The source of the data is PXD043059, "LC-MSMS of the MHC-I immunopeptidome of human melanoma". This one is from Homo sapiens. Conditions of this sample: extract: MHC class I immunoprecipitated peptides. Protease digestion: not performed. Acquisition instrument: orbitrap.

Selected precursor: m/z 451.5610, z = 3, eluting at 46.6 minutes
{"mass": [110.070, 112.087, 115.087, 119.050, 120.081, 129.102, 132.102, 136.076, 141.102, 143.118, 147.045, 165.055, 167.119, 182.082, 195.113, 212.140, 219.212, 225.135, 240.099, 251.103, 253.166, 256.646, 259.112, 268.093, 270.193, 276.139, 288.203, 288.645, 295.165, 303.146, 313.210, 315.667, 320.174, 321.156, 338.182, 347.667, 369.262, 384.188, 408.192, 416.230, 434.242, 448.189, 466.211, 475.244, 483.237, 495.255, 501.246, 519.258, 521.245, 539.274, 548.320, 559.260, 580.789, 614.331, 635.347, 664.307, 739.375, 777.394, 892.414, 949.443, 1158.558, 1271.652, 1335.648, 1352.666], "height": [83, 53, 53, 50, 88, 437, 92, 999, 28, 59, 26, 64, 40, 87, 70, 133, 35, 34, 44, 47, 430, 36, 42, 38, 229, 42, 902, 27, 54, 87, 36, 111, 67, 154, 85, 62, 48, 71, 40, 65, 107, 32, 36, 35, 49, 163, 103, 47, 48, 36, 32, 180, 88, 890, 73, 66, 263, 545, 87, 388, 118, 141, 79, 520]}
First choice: KM(+15.99)KGDYYRYL 99%
Modified residues: oxidation on M2
Theoretical neutral mass: 1351.6595 Da
Precursor error: +1.3 ppm
Share of listed intensity explained: 47%
Backbone bonds with an ion: 7 of 9
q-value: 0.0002
Observed mass: 1351.661 Da
Fragment ions:
| m/z | ion |
|---|---|
| 112.09 | imm R-NH3 |
| 132.10 | y1 |
| 136.08 | imm Y |
| 212.14 | b2-CH4SO |
| 259.11 | b2-NH3 |
| 276.14 | b2 |
| 288.65 | b5²⁺ |
| 295.17 | y2 |
| 434.24 | y3-NH3 |
| 448.19 | int. M(+15.99)KGD |
| 483.24 | int. YYR |
| 521.25 | b8-NH3²⁺ |
| 539.27 | y8²⁺ |
| 559.26 | b5-NH3 |
| 614.33 | y4 |
| 777.39 | y5 |
| 892.41 | y6 |
| 949.44 | y7 |
| 1352.67 | parent |